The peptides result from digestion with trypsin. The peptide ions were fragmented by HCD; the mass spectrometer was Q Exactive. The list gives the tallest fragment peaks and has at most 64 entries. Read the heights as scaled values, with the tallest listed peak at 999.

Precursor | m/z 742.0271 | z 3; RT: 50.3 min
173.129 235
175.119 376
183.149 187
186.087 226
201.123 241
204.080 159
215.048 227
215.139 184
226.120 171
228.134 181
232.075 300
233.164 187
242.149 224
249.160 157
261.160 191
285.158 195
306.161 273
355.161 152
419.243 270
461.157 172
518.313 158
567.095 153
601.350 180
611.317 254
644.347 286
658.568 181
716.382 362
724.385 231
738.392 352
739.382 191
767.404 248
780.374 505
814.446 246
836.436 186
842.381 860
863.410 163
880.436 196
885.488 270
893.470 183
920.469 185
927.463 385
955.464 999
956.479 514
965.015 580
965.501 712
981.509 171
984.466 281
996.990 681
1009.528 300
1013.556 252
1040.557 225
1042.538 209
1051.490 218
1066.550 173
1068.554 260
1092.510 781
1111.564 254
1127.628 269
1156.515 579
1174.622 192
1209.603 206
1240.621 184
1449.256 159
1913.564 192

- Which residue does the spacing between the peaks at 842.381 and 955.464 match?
  The peaks are 113.083 apart, matching leucine or isoleucine (L/I) with residue mass 113.084.

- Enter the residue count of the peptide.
  19 residues long.

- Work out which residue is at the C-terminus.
  Arginine (R).

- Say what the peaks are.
  y1 (175.12); y2 (306.16); y3 (419.24); y4 (518.31); y6 (780.37); y8 (984.47); y10 (1156.52); y17++ (996.99); b2 (232.08); b7 (842.38); b8 (955.46); b9 (1068.55); y5-CH4SO (601.35); y8-CH4SO (920.47); y10-CH4SO (1092.51); a2 (204.08); a9 (1040.56); int. PLRDE (611.32)

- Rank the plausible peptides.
  AC[+57.0215]PLRDEIIGDGFDM[+15.9949]VIMR
Certainty: 0.99
Other contenders: none

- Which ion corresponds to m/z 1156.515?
  The ion y10 gives the peak at m/z 1156.515; it corresponds to the last 10 residues (GDGFDMVIMR), charge 1+.

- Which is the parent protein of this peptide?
  3-isopropylmalate dehydrogenase (leuB, B0MCE2, Anaerostipes caccae), residues 121 to 139.